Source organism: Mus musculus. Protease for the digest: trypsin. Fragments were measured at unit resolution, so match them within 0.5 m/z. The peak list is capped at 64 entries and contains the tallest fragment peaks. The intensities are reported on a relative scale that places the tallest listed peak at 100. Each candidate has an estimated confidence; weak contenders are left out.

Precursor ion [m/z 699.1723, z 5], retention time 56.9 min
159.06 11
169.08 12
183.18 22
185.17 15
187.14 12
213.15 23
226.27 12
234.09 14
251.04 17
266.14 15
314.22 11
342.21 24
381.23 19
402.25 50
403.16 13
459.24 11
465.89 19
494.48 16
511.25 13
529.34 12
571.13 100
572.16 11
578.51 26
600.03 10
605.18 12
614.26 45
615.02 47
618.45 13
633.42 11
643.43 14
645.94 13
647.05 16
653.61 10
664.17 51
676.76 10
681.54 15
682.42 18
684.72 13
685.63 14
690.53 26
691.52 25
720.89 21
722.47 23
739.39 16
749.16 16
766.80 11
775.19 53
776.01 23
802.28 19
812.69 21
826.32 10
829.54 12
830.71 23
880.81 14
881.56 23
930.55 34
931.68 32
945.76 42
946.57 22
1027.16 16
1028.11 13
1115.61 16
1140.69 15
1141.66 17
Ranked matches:
1) DYDPKASKPLPPAPAPDEYLVSPITGEKIPASK: 99%
Mods: none
Mass error: +0.4 ppm
Cleavages seen: 13 of 32
From protein: Splicing factor 3A subunit 1 (Sf3a1, Q8K4Z5)
Position in protein: 390-422
Protein's organism: Mus musculus
Observed mass: 3490.825 Da
Peaks accounted for: 571.13 [y11^2], 775.19 [b15^2], 664.17 [y13^2], 402.25 [y4], 614.26 [y12^2], 945.76 [b18^2], 930.55 [y9], 465.89 [y9^2], 251.04 [a2], 1027.16 [b19^2], 1115.61 [b10], 739.39 [b14^2], 1140.69 [y11 or y22^2], 643.43 [y6], 234.09 [y2], 403.16 [y4+i], 829.54 [y8]